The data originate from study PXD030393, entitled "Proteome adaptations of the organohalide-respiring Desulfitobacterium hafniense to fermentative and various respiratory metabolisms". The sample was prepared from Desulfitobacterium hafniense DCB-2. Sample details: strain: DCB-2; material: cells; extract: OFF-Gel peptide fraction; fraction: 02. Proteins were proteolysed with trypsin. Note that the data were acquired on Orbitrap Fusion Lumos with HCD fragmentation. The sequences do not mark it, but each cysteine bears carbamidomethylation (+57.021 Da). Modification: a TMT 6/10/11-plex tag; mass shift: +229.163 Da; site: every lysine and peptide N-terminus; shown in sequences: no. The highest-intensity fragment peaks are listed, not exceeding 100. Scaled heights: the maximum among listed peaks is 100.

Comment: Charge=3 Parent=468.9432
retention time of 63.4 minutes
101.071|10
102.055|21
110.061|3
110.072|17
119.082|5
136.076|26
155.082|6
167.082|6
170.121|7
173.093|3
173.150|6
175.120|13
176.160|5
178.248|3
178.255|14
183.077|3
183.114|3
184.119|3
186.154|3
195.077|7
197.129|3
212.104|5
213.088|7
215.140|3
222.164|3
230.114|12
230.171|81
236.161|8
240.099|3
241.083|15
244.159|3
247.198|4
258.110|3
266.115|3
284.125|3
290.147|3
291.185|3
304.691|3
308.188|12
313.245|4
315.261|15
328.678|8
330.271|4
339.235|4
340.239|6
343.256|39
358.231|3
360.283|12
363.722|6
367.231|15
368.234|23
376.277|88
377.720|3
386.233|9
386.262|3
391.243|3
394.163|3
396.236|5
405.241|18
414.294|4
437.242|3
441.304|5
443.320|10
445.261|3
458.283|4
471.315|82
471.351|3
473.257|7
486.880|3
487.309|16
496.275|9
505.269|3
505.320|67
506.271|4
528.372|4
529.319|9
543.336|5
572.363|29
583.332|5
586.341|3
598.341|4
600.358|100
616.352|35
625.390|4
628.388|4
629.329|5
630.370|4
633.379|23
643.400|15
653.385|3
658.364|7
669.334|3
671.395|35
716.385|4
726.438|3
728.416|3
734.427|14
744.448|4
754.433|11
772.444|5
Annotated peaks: {"376.277": "y1 +K", "505.320": "y2 +E", "633.379": "y3 +Q", "734.427": "y4 +T", "343.256": "b1 +L", "471.315": "b2 +Q", "600.358": "b3 +E", "671.395": "b4 +A", "772.444": "b5 +T", "487.309": "y2-18", "244.159": "y2-18^2+", "616.352": "y3-17", "308.188": "y3-18^2+", "583.332": "b3-17", "653.385": "b4-18", "754.433": "b5-18", "315.261": "a1", "443.320": "a2", "572.363": "a3", "643.400": "a4", "744.448": "a5", "155.082": "int(AT-18)", "173.093": "int(AT)", "212.104": "int(TQ-18)", "230.114": "int(TQ)", "240.099": "int(QE-18)", "258.110": "int(QE)", "101.071": "immonium Q", "102.055": "immonium E", "230.171": "cleaved tag"}
Matches: {"LQEATQEK": 0.99}
Calculated monoisotopic mass: 1403.8026 Da
Bond coverage: 7 of 7
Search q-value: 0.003
From protein: DNA polymerase III PolC-type (polC, B8FYI4)
Protein positions: 163-170
Taxon: Desulfitobacterium hafniense
Precursor neutral mass: 1403.808 Da
Residues the ladder does not order: none